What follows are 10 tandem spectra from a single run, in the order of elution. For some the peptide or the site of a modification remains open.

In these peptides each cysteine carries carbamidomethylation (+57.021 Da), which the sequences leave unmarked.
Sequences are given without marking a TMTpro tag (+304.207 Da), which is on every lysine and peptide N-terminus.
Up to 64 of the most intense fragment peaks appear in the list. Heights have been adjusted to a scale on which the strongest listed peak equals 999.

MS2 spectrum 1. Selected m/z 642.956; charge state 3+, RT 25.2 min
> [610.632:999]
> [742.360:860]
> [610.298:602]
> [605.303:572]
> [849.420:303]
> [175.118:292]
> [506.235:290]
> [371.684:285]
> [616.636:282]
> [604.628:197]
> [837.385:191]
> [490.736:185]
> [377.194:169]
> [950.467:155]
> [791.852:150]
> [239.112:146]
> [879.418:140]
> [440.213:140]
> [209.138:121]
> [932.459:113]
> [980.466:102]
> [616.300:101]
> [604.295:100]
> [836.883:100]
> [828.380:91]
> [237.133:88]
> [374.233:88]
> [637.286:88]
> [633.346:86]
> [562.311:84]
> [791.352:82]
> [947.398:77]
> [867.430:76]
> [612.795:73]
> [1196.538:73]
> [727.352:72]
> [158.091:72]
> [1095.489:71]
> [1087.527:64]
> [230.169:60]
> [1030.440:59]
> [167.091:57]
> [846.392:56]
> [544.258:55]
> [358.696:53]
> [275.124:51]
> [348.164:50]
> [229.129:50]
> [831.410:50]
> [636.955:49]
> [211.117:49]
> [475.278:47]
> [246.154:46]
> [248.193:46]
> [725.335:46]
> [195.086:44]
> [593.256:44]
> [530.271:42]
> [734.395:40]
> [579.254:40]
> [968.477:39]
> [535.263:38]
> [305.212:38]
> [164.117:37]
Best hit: S(ph)TSATDTHHVEMAR [probable]; or STS(ph)ATDTHHVEMAR [outside chance]; or ST(ph)SATDTHHVEMAR [outside chance]
Chemical formula: C69[13C]7H125N22[15N]2O30PS
Bonds covered: 10 of 13
Assigned peaks under the best match: 158.091 (y1-NH3); 175.118 (y1); 209.138 (internal-HV-CO); 211.117 (internal-TH-CO); 229.129 (y2-NH3); 237.133 (internal-HV); 239.112 (internal-TH); 246.154 (y2); 275.124 (internal-HH); 305.212 (intact tag); 371.684 (y6²⁺); 377.194 (y3); 440.213 (y7²⁺); 475.278 (b2-H3PO4); 490.736 (y8²⁺); 506.235 (y4); 562.311 (b3-H3PO4); 593.256 (b8²⁺); 605.303 (y5); 610.298 (prec-H3PO4³⁺); 610.632 (prec-H3PO4³⁺+i); 612.795 (b9-H3PO4²⁺); 633.346 (b4-H3PO4); 636.955 (prec-H2O³⁺); 637.286 (prec-NH3³⁺); 725.335 (y6-NH3); 734.395 (b5-H3PO4); 742.360 (y6); 849.420 (b6-H3PO4); 879.418 (y7); 947.398 (b6); 950.467 (b7-H3PO4); 980.466 (y8); 1030.440 (b7-H2O); 1087.527 (b8-H3PO4); 1095.489 (y9); 1196.538 (y10)

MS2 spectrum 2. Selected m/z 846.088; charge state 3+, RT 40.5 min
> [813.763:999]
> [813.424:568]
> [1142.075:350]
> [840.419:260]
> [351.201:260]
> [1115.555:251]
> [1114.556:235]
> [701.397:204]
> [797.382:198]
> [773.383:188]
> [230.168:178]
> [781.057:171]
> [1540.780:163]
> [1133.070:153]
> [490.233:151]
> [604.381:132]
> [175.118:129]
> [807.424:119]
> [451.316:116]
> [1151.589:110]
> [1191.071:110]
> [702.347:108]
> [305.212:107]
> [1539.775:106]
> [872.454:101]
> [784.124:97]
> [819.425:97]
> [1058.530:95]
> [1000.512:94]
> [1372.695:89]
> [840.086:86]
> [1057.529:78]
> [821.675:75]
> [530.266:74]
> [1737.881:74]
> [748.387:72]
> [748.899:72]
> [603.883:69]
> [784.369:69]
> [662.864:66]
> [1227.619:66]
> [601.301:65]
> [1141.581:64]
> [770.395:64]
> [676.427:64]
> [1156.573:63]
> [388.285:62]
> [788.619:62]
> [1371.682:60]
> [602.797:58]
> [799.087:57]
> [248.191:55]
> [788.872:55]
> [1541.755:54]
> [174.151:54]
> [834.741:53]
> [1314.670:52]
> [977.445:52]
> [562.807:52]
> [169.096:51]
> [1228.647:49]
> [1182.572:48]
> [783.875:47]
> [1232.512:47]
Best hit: RNGS(ph)PTPAGSLGGGAVATAGGPGSR [secure]
Chemical formula: C95[13C]7H172N33[15N]2O38P
Bonds covered: 14 of 24
Taxon: Homo sapiens
Assigned peaks: 169.096 (internal-PA); 175.118 (y1); 305.212 (intact tag); 351.201 (b4-H3PO4²⁺); 490.233 (b6-H2O²⁺); 530.266 (y6); 562.807 (b9-H3PO4²⁺); 601.301 (y7); 602.797 (b9-H2O²⁺); 604.381 (a3); 662.864 (b11-H3PO4²⁺); 701.397 (b4-H3PO4); 702.347 (y8); 748.387 (b14-H3PO4²⁺); 770.395 (y19²⁺); 773.383 (y9); 788.872 (b14-NH3²⁺); 797.382 (b14²⁺); 813.424 (prec-H3PO4³⁺); 813.763 (prec-H3PO4³⁺+i); 840.086 (prec-H2O³⁺); 840.419 (prec-NH3³⁺); 872.454 (y10); 1000.512 (y12); 1057.529 (y13); 1058.530 (y13+i); 1114.556 (y14); 1115.555 (y14+i); 1314.670 (y16); 1371.682 (y17); 1372.695 (y17+i); 1539.775 (y19); 1540.780 (y19+i); 1737.881 (y21)

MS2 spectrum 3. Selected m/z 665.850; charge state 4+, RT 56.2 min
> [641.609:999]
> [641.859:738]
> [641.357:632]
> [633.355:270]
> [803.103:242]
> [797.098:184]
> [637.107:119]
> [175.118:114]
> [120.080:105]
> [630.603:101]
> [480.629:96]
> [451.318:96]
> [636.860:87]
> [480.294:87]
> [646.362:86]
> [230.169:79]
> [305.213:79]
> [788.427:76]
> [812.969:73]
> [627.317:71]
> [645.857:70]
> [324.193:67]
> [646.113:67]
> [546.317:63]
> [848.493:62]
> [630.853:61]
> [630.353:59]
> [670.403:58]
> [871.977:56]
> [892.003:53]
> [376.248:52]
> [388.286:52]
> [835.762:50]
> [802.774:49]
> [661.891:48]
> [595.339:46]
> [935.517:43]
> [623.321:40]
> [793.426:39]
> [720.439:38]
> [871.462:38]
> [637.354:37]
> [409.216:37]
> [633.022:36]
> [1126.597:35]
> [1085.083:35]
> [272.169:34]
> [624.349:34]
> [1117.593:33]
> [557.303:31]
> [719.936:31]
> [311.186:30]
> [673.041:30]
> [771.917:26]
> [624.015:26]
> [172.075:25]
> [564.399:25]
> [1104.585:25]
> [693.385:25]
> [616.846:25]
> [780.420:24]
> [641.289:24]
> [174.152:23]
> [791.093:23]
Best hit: ATS(ph)FSSAGEVPKPRPPSTR [uncertain]; or AT(ph)SFSSAGEVPKPRPPSTR [outside chance]; or ATSFS(ph)SAGEVPKPRPPSTR [outside chance]
Taxon: Homo sapiens
Assigned peaks under the best match: 120.080 (imm F); 175.118 (y1); 305.213 (intact tag); 376.248 (b1); 480.294 (y10³⁺); 480.629 (y10³⁺+i); 546.317 (b3-H3PO4); 557.303 (y5); 624.015 (y15³⁺); 624.349 (y15³⁺+i); 641.357 (prec-H3PO4⁴⁺); 641.609 (prec-H3PO4⁴⁺+i); 641.859 (prec-H3PO4⁴⁺+2i); 661.891 (y9-NH3²⁺); 670.403 (y9²⁺); 673.041 (y16³⁺); 693.385 (b4-H3PO4); 719.936 (y10²⁺); 720.439 (y10²⁺+i); 780.420 (b5-H3PO4); 793.426 (y7-NH3); 812.969 (y12²⁺); 848.493 (y13²⁺); 892.003 (y14²⁺); 935.517 (y15²⁺)

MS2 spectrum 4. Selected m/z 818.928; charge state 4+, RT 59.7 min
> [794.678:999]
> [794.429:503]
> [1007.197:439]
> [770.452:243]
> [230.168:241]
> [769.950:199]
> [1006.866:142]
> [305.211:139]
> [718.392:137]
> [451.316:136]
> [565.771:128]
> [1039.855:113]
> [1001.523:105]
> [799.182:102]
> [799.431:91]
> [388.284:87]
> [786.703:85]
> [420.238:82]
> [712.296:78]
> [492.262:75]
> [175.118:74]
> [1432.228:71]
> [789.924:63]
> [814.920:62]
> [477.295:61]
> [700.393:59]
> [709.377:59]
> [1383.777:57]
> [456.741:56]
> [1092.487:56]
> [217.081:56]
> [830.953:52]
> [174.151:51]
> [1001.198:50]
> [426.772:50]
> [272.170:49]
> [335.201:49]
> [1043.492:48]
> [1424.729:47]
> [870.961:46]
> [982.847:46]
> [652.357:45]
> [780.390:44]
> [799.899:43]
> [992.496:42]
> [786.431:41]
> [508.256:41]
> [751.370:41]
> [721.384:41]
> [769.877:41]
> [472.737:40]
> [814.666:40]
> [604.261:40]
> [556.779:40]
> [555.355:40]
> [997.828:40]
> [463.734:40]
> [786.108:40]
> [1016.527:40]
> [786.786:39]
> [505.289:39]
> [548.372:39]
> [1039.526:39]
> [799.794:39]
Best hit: DKPEIEDVGS(ph)DEEEEKK [probable]
Chemical formula: C113[13C]28H231N24[15N]8O52P
Bonds covered: 5 of 16
Assigned peaks: 305.211 (intact tag); 420.238 (b1); 426.772 (b2²⁺); 451.316 (y1); 700.393 (y6²⁺); 718.392 (b7²⁺); 794.429 (prec-H3PO4⁴⁺); 794.678 (prec-H3PO4⁴⁺+i); 814.666 (prec-NH3⁴⁺); 814.920 (prec-NH3⁴⁺+i); 830.953 (b10-H3PO4²⁺); 992.496 (y12-H3PO4²⁺)

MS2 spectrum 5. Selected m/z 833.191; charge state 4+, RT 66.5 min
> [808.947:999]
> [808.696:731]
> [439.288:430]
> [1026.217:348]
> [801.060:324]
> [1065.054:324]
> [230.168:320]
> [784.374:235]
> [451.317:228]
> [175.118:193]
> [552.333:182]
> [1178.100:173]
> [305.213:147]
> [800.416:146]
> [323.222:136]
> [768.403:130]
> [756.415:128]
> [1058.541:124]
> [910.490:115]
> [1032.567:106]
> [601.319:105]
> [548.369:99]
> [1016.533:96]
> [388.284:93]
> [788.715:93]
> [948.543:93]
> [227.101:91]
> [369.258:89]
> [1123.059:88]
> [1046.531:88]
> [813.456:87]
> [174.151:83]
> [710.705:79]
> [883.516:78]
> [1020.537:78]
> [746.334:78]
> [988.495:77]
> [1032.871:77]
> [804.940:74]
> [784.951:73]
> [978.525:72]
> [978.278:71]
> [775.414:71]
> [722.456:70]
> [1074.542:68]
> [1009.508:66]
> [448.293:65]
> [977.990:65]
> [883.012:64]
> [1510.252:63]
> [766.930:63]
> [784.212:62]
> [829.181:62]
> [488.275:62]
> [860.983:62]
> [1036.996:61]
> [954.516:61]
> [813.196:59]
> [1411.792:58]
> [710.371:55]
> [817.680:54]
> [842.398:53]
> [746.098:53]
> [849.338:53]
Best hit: KAS(ph)PEPPDSAEGALKLGEEQQR [probable]
Chemical formula: C122[13C]21H237N32[15N]6O49P
Bonds covered: 8 of 21
Assigned peaks: 175.118 (y1); 305.213 (intact tag); 369.258 (b1²⁺); 439.288 (b3-H3PO4²⁺); 488.275 (b3²⁺); 552.333 (b5-H3PO4²⁺); 601.319 (b5²⁺); 710.371 (y17³⁺); 710.705 (y17³⁺+i); 746.334 (y6); 766.930 (y11²⁺); 808.696 (prec-H3PO4⁴⁺); 808.947 (prec-H3PO4⁴⁺+i); 842.398 (y7-NH3); 910.490 (y14²⁺); 1016.533 (y16²⁺); 1065.054 (y17²⁺); 1178.100 (y19²⁺)

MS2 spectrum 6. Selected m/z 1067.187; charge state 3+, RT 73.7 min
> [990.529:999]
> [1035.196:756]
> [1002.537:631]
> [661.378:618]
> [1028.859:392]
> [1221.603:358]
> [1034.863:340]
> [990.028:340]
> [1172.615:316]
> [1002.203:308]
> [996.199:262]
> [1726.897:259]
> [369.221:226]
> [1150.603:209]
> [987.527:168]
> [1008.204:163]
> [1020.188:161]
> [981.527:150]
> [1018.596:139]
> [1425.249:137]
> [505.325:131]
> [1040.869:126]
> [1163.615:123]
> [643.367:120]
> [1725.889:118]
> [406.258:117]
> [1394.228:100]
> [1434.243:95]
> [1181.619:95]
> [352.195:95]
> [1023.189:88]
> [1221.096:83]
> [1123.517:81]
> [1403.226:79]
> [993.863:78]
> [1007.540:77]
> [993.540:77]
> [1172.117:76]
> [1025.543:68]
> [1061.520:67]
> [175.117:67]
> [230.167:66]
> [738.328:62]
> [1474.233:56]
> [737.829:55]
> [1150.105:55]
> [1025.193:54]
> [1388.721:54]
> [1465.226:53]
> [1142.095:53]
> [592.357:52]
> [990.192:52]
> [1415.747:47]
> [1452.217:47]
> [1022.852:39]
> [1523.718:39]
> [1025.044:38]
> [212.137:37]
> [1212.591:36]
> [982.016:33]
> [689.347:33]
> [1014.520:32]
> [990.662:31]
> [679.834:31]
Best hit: TVSS(ph)PPTS(ph)PRPGSAATVSASTSNIIPPR [probable]
Chemical formula: C124[13C]7H222N36[15N]2O50P2
Bonds covered: 8 of 27
Taxon: Homo sapiens
Assigned peaks: 175.117 (y1); 352.195 (y3-NH3); 369.221 (y3); 406.258 (b1); 505.325 (b2); 592.357 (b3); 661.378 (b4-H3PO4); 737.829 (b10²⁺); 738.328 (b10²⁺+i); 990.028 (y20²⁺); 1061.520 (prec-NH3³⁺); 1123.517 (b8-H3PO4); 1172.117 (y24-H3PO4²⁺); 1212.591 (y24-NH3²⁺); 1221.096 (y24²⁺); 1725.889 (y18)

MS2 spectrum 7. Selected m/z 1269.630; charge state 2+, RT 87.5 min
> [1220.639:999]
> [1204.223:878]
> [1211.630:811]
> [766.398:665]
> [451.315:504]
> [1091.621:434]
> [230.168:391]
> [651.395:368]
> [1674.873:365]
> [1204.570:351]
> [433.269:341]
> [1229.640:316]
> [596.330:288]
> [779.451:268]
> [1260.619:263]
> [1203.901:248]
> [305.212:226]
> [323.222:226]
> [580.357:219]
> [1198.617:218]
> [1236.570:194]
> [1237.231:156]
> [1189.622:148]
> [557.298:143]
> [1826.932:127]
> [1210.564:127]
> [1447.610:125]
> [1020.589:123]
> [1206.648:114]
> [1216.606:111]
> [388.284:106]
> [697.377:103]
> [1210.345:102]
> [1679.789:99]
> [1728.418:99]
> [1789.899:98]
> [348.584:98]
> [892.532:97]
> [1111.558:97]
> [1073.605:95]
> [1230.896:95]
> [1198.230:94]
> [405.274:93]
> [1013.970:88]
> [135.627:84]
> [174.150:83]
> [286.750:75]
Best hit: QYTS(ph)PEEIDAQLQAEK [secure]
Chemical formula: C95[13C]14H175N22[15N]4O40P
Bonds covered: 12 of 15
Assigned peaks: 305.212 (intact tag); 405.274 (a1); 433.269 (b1); 451.315 (y1); 580.357 (y2); 596.330 (b2); 651.395 (y3); 697.377 (b3); 766.398 (b4-H3PO4); 779.451 (y4); 892.532 (y5); 1020.589 (y6); 1073.605 (y7-H2O); 1091.621 (y7); 1189.622 (y8-NH3); 1206.648 (y8); 1220.639 (prec-H3PO4²⁺); 1260.619 (prec-H2O²⁺); 1447.610 (b9); 1674.873 (y12)

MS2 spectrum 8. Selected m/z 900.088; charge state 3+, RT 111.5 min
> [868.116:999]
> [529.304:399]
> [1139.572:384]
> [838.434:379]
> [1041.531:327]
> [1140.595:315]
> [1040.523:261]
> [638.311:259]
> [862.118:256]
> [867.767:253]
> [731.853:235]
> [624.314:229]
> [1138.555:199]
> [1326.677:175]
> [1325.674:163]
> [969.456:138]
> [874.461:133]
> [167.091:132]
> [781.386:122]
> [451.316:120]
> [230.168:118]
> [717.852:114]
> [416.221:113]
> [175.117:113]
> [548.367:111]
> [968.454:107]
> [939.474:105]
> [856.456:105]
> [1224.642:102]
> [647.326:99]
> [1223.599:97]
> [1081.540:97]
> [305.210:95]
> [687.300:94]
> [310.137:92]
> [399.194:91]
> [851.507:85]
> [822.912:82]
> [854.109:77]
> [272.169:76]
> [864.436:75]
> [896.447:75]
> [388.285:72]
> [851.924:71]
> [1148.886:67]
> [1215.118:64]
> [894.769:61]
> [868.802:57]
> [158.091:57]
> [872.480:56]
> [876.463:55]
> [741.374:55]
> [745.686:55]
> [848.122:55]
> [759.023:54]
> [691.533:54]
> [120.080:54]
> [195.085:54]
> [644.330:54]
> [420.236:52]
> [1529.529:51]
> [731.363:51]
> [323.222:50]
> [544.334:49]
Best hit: S(ph)FSTGSDLGHWVTTPPDIPGSR [uncertain]; or SFS(ph)TGSDLGHWVTTPPDIPGSR [outside chance]; or SFSTGS(ph)DLGHWVTTPPDIPGSR [outside chance]; or SFST(ph)GSDLGHWVTTPPDIPGSR [outside chance]
Taxon: Homo sapiens
Assigned peaks under the best match: 120.080 (imm F); 158.091 (y1-NH3); 175.117 (y1); 305.210 (intact tag); 310.137 (internal-PPD); 399.194 (y4-NH3); 416.221 (y4); 529.304 (y5); 638.311 (b10-H3PO4²⁺); 644.330 (y6); 687.300 (b10²⁺); 741.374 (y7); 838.434 (y8); 939.474 (y9); 968.454 (b7-H3PO4); 1040.523 (y10); 1041.531 (y10+i); 1081.540 (b8-H3PO4); 1138.555 (b9-H3PO4); 1325.674 (y12); 1326.677 (y12+i)

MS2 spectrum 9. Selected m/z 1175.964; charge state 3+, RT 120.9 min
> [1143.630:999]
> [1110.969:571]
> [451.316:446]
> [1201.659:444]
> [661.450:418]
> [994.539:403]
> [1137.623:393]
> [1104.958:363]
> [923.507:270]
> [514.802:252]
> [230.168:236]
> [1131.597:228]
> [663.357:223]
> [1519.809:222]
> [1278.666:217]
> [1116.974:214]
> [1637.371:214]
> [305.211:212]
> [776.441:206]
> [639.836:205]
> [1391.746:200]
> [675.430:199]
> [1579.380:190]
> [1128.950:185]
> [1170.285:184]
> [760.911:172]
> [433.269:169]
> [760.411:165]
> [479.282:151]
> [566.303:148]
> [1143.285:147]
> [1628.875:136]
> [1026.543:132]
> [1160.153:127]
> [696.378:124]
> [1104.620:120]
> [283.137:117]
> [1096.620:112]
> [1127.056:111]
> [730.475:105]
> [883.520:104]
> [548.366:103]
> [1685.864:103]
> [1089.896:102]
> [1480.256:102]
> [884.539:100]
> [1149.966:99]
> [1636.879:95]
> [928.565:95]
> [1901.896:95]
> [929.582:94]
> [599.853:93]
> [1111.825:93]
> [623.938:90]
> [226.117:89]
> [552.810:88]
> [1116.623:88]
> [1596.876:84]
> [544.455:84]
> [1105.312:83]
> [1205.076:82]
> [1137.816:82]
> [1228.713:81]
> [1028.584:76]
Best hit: QTELFAHFIQPAAQKT(ph)PTS(ph)PLK [probable]
Chemical formula: C137[13C]21H254N32[15N]6O47P2
Bonds covered: 13 of 21
Assigned peaks: 226.117 (internal-QP); 305.211 (intact tag); 433.269 (b1); 451.316 (y1); 566.303 (b7²⁺); 639.836 (b8²⁺); 661.450 (y3); 663.357 (b3); 696.378 (b9²⁺); 730.475 (y4-H3PO4); 760.411 (b10²⁺); 760.911 (b10²⁺+i); 776.441 (b4); 923.507 (b5); 928.565 (y6-H3PO4); 994.539 (b6); 1026.543 (y6); 1131.597 (b7); 1143.285 (prec-H3PO4³⁺); 1160.153 (b15²⁺); 1170.285 (prec-NH3³⁺); 1201.659 (b16-H3PO4²⁺); 1278.666 (b8); 1391.746 (b9); 1519.809 (b10)

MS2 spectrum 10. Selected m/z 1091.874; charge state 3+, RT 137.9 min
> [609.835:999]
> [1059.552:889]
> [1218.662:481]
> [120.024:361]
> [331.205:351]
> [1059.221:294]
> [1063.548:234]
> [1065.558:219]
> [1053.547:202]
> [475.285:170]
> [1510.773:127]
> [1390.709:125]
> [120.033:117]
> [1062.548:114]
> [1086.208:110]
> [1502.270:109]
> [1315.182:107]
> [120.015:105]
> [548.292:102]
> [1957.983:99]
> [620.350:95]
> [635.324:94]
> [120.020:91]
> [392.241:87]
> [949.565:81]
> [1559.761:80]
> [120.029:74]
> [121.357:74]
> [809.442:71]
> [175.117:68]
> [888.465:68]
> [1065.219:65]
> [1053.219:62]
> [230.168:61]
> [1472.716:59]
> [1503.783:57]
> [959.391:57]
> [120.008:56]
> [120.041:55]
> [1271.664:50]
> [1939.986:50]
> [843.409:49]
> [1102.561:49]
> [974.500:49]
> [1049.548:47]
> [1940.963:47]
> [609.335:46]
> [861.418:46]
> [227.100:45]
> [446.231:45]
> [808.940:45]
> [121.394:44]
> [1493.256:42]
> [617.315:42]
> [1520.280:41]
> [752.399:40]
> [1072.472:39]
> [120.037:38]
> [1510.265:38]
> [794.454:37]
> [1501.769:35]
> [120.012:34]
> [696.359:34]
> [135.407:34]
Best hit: SSSS(ph)PELQTLQDILGDPGDKADVGR [uncertain]; or SSS(ph)SPELQTLQDILGDPGDKADVGR [outside chance]; or SS(ph)SSPELQTLQDILGDPGDKADVGR [outside chance]
Taxon: Homo sapiens
Assigned peaks under the best match: 175.117 (y1); 227.100 (internal-PE); 331.205 (y3); 392.241 (b1); 446.231 (y4); 475.285 (y6²⁺); 548.292 (b3-H2O); 609.835 (y9²⁺); 635.324 (b4-H3PO4); 752.399 (y12²⁺); 808.940 (y13²⁺); 809.442 (y13²⁺+i); 861.418 (b6-H3PO4); 888.465 (internal-PGDKAD); 949.565 (y6); 959.391 (b6); 974.500 (b7-H3PO4); 1059.221 (prec-H3PO4³⁺); 1059.552 (prec-H3PO4³⁺+i); 1072.472 (b7); 1086.208 (prec-NH3³⁺); 1102.561 (b8-H3PO4); 1218.662 (y9); 1390.709 (y11); 1503.783 (y12); 1559.761 (b12-H3PO4); 1957.983 (b16-H3PO4)

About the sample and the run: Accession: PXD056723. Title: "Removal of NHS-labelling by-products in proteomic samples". Organisms in this study: Homo sapiens and Bos taurus. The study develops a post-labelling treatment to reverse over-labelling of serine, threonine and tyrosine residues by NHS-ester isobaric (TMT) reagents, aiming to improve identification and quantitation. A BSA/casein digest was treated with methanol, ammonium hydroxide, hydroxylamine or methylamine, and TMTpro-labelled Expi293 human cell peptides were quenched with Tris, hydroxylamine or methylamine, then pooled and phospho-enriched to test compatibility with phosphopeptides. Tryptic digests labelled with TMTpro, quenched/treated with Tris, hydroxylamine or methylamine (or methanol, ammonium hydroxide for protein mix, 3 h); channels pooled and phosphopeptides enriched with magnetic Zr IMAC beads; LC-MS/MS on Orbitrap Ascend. Sample conditions: strain: Expi293; material: cell line tryptic peptides; treatment: pooled quench conditions; extract: phosphopeptide enriched (Zr IMAC); pooled channels: Tris, hydroxylamine, methylamine quench. The proteins underwent trypsin digestion. Spectra were acquired by HCD fragmentation; the instrument was Orbitrap Ascend.